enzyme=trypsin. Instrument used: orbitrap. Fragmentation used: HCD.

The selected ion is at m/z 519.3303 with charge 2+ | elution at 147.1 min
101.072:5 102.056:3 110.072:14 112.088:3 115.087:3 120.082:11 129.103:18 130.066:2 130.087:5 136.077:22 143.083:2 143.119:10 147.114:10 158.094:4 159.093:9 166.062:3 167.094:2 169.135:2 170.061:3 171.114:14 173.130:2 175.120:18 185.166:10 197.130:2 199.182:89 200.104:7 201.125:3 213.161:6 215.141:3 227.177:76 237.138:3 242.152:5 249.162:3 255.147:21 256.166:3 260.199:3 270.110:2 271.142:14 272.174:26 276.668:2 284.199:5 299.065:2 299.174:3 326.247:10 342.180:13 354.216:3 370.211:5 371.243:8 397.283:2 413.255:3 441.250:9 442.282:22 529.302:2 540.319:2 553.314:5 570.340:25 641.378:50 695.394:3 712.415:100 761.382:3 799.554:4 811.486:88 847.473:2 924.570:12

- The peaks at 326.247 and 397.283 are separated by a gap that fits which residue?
  The spacing comes out at 71.036. That corresponds to alanine (A), residue mass 71.037.

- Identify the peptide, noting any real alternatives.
  LLVAAQAVPR, probability 99%

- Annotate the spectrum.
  [(101.072, "imm. Q"), (112.088, "imm. R-NH3"), (115.087, "AA-CO internal"), (143.083, "AA internal"), (143.119, "VA-CO internal"), (158.094, "y1-NH3"), (169.135, "VP-CO internal"), (171.114, "VA internal"), (175.120, "y1"), (185.166, "LV-CO internal"), (197.130, "VP internal"), (199.182, "a2"), (200.104, "AQ internal"), (213.161, "LV internal"), (227.177, "b2"), (242.152, "VAA internal"), (255.147, "y2-NH3"), (271.142, "AAQ internal"), (272.174, "y2"), (284.199, "LVA internal"), (299.174, "QAV internal"), (326.247, "b3"), (342.180, "AAQA internal"), (354.216, "y3-NH3"), (370.211, "VAAQ internal"), (371.243, "y3"), (397.283, "b4"), (442.282, "y4"), (553.314, "y5-NH3"), (570.340, "y5"), (641.378, "y6"), (695.394, "y7-NH3"), (712.415, "y7"), (811.486, "y8"), (924.570, "y9")]

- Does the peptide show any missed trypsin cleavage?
  No site was missed.

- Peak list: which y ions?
  y1, y2, y3, y4, y5, y6, y7, y8 and y9.

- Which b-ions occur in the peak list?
  b2, b3 and b4.

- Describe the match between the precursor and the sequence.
  +6.5 ppm, based on a calculated m/z of 519.3269.